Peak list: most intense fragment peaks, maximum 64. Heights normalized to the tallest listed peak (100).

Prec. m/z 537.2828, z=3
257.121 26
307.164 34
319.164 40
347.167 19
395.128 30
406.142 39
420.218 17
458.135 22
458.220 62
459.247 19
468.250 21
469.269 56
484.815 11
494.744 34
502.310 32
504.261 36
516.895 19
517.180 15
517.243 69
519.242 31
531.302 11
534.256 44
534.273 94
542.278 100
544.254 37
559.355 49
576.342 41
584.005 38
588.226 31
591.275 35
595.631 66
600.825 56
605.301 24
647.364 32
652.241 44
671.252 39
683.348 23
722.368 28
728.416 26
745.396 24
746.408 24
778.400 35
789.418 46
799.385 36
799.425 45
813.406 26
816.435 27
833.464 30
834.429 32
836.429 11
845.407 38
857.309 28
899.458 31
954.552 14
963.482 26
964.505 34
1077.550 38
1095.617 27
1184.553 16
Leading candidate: LKDFWSSVLNTSGR - 0.90
Modified residues: none; Chemical formula: C72H112N20O22; Error: +0.4 ppm; Intensity explained: 11%; Cleavages seen: 5 of 13; Precursor neutral mass: 1608.827 Da
Assigned peaks: y3 319.164, y4 420.218, y5-NH3 517.243, y5 534.256, y7 746.408, b8 963.482

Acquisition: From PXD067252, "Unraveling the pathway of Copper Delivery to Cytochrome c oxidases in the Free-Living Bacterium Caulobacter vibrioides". Species sampled: Caulobacter vibrioides NA1000. Recorded for this sample: strain: NA1000; material: whole cells. The protease here was trypsin. Instrument of acquisition: timsTOF Pro.